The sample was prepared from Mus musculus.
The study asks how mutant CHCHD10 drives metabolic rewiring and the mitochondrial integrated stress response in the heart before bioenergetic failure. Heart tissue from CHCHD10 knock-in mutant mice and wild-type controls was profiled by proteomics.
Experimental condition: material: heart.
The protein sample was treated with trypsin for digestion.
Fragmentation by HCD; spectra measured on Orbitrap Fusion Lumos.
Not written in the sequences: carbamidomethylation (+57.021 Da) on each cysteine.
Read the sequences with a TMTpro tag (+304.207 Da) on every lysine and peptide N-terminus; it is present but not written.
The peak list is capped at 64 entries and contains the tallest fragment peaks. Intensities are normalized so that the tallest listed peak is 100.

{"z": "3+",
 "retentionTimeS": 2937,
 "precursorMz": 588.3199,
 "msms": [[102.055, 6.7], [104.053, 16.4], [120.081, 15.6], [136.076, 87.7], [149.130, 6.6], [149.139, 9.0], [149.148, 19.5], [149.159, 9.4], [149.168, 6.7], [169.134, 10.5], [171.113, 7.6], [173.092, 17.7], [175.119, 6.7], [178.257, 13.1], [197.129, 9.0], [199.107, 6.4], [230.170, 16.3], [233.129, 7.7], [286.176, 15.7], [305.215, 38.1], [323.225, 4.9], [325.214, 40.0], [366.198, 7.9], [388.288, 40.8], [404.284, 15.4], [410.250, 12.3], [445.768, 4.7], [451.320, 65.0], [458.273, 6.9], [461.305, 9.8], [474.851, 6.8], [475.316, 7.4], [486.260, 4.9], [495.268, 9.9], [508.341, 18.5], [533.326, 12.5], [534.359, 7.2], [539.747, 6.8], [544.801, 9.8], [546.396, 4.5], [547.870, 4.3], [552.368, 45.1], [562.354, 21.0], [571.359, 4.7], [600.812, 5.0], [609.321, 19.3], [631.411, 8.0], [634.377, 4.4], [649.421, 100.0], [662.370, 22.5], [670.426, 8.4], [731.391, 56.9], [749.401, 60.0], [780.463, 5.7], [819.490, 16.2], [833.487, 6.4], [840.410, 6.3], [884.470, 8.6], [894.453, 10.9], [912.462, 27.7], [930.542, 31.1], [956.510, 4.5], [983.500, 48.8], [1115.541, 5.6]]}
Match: VEESYAMPTK [90%]
PTMs: only the fixed ones; Monoisotopic mass: 1761.9468 Da; Explained intensity: 61%; Bond coverage: 9 of 9; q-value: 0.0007; Precursor neutral mass: 1761.938 Da
Labelled peaks: {"451.320": "y1", "552.368": "y2", "649.421": "y3", "325.214": "y3(2+)", "780.463": "y4", "404.284": "b1", "533.326": "b2", "662.370": "b3", "749.401": "b4", "912.462": "b5", "983.500": "b6", "534.359": "y2-18", "631.411": "y3-18", "833.487": "y5-18", "731.391": "b4-18", "894.453": "b5-18", "634.377": "a3", "884.470": "a5", "171.113": "internal PT-28", "199.107": "internal PT", "102.055": "imm(E)", "104.053": "imm(M)", "136.076": "imm(Y)", "305.215": "intact tag"}